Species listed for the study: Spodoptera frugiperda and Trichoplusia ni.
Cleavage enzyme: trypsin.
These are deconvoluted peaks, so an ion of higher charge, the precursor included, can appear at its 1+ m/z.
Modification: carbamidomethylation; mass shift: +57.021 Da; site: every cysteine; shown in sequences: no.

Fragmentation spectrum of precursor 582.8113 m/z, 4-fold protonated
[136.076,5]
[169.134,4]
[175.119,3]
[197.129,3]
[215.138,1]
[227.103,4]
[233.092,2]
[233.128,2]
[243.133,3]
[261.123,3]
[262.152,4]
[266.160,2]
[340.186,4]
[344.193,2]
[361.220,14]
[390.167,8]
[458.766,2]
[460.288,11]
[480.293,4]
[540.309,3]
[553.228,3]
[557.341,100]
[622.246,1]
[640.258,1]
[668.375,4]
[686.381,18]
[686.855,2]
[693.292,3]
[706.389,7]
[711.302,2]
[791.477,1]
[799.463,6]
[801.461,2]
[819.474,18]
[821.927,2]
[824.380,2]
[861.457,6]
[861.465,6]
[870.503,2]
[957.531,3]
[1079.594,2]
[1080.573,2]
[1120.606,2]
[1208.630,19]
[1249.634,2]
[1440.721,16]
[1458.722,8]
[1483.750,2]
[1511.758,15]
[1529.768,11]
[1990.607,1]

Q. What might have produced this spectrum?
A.
1. KHTLPELPYEYSALEPVVSR (very high)

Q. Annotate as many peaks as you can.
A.
mz,ion
136.076,imm Y
169.134,PV-28 internal
175.119,y1
197.129,PV internal
215.138,TL internal
227.103,PE internal
233.128,PY-28 internal
243.133,EL internal
261.123,PY internal
262.152,y2
266.160,b2
340.186,LPE internal
344.193,y3-17
361.220,y3
390.167,PYE internal
458.766,b8^2+
460.288,y4
480.293,b4
540.309,y5-17
553.228,PYEY internal
557.341,y5
640.258,PYEYS internal
668.375,y6-18
686.381,y6
706.389,b6
711.302,PYEYSA internal
791.477,a7
799.463,y7
801.461,b7-18
819.474,b7
821.927,b14^2+
870.503,y8
957.531,y9
1079.594,b9
1120.606,y10
1208.630,b10
1249.634,y11
1440.721,b12-18
1458.722,b12
1511.758,b13-18
1529.768,b13

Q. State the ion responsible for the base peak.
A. m/z 557.341 = y5; the last 5 residues (PVVSR), charge 1+.